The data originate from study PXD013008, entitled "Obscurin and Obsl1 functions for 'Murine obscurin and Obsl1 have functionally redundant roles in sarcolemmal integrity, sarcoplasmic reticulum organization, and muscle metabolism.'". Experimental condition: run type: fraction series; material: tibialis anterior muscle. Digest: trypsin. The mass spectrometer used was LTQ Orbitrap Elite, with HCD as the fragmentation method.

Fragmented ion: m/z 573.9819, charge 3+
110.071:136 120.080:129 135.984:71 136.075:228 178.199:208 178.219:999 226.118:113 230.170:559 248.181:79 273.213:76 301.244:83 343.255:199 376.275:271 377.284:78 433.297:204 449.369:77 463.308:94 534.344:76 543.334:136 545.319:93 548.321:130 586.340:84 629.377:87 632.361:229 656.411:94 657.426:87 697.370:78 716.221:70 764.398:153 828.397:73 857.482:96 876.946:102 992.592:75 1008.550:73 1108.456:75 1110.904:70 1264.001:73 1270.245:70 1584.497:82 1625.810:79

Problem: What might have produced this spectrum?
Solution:
1) [TMT6plex]-LW[Oxidation]SPQVSEDGK[TMT6plex] - 90%

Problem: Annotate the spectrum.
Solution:
whole tag: 230.170
y1: 376.275
b3: 632.361
y2: 433.297
b1: 343.255
y5: 764.398
y3: 548.321
b5: 857.482
b2: 545.319

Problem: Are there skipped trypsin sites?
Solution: No missed sites.

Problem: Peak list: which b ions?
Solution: b1, b2, b3 and b5.

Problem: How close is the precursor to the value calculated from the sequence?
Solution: Error in ppm: -0.4 (calculated m/z 573.9821).